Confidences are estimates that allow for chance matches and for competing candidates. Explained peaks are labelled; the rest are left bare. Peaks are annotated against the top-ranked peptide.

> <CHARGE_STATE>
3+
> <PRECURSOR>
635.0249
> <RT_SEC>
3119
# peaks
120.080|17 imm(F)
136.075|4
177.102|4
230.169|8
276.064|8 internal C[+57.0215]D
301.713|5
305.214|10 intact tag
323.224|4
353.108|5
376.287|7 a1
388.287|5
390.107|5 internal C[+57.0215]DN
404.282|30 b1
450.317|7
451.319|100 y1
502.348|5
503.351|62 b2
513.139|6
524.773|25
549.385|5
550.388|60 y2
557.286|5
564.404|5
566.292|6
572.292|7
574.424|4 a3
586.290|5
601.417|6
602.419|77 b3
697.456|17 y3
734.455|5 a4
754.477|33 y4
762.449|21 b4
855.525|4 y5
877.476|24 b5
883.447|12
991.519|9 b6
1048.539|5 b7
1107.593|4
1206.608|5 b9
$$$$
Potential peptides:
- [+304.2071]-VVVC[+57.0215]DNGTGFVK[+304.2071] 99%
Mods: a TMTpro tag on the N-terminus, carbamidomethylation on C4 and a TMTpro tag on K12; Molecular formula: C72[13C]14H141N17[15N]4O24S; Share of listed intensity explained: 79%; Bond coverage: 11 of 11; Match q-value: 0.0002; Organism: Homo sapiens; Neutral mass: 1902.053 Da

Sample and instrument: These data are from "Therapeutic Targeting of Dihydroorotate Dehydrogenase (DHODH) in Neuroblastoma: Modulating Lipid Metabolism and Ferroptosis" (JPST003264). The sample under study is from Homo sapiens. The study tests whether the multi-kinase inhibitor Regorafenib acts through DHODH inhibition in neuroblastoma. Proteomes of SK-N-BE(2)C cells treated with Regorafenib or DMSO were compared with DHODH shRNA knockdown and LacZ control cells, three biological replicates each. All samples were multiplexed in one TMTpro 18-plex set and fractionated. Sample conditions: strain: SK-N-BE(2)C; material: cells; medium: DMEM with 10% fetal bovine serum; mixed conditions: Regorafenib vs DMSO vehicle, DHODH shRNA knockdown vs LacZ control; fraction: fraction 7. Digestion protease: trypsin. Acquisition: HCD on Orbitrap Fusion Lumos.